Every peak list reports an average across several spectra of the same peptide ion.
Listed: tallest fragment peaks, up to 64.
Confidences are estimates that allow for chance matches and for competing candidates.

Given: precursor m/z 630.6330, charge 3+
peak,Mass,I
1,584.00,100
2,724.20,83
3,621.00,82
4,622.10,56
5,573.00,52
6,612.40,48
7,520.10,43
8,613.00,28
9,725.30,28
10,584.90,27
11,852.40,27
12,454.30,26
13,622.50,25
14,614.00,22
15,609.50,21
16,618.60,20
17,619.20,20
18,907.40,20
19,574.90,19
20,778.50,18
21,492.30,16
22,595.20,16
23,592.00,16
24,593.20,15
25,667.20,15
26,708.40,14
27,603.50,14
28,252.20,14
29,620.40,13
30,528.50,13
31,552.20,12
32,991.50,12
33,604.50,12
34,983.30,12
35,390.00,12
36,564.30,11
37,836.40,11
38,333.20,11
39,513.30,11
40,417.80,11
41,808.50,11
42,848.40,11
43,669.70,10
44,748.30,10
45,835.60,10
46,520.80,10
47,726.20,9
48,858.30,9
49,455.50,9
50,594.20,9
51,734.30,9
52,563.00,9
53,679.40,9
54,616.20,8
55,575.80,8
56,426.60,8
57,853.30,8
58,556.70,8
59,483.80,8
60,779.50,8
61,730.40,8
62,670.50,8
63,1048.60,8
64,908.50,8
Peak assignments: b11^2 at 584.00, y6 at 724.20, b16^3 at 573.00, b12^2 at 612.40, b10^2 at 520.10, y6+i at 725.30, y7 at 852.40, b9^2 at 454.30, b9 at 907.40, b11-H2O^2 at 574.90, y8^2 at 492.30, y5 at 667.20, y4 at 552.20, y8 at 983.30, b13^2 at 669.70, b16^2 at 858.30, b14^2 at 734.30, b7 at 679.40, y7+i at 853.30, y9^2 at 556.70, b9+i at 908.50
First choice: KIHGGSVVEMQGDEM(ox)TR
Confidence: high
Mods: oxidation on M15; Chemical formula: C76H128N24O28S2; Monoisotopic mass: 1888.8771 Da; Matched intensity: 45%; Species: Rattus norvegicus

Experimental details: The sample comes from Rattus norvegicus. Fragmentation = CID. The fragment scans are low resolution (about ±0.5 m/z).